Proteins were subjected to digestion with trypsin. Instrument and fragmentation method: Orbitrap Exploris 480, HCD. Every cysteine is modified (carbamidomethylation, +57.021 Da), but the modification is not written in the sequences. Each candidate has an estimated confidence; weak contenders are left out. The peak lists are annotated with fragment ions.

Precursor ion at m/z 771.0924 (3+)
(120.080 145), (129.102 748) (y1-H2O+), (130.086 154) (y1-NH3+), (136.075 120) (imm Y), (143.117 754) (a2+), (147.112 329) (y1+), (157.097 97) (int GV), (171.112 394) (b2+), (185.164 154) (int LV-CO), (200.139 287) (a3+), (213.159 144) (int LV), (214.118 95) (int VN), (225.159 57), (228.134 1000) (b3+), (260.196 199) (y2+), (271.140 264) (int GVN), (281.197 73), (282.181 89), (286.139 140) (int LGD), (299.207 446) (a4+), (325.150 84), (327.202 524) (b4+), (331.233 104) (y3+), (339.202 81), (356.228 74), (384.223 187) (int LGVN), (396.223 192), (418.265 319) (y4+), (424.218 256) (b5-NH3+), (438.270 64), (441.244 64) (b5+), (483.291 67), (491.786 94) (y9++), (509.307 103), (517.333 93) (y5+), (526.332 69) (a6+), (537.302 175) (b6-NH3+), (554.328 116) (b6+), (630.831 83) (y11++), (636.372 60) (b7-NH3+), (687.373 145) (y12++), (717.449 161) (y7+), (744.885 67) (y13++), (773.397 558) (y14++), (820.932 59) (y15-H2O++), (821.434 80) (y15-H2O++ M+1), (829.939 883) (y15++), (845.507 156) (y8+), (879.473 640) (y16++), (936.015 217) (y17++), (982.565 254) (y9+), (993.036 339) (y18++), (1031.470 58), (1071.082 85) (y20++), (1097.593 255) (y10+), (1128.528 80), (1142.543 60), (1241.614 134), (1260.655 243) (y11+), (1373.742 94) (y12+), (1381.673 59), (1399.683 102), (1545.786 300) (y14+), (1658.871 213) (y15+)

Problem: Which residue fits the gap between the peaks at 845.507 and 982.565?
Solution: Peak-to-peak difference 137.058; matches histidine (H), residue mass 137.059.

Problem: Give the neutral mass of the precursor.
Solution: Neutral mass: 2310.255 Da; formula: (m/z − 1.00728) × 3.

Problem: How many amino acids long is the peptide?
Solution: Residue count: 22.

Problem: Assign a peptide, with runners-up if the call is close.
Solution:
* GLGVNLVLGDLYDHQSLVSAIK	0.99

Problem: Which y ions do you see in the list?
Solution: y1, y2, y3, y4, y5, y7, y8, y9, y10, y11, y12, y13, y14, y15, y16, y17, y18 and y20.

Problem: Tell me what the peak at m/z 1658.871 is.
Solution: The annotation at m/z 1658.871 is y15+, which stands for the last 15 residues (LGDLYDHQSLVSAIK), charge 1+.

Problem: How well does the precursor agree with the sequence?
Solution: The m/z should be 771.0934 in theory, so the error is -1.3 ppm.

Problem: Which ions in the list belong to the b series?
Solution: b2, b3, b4, b5 and b6.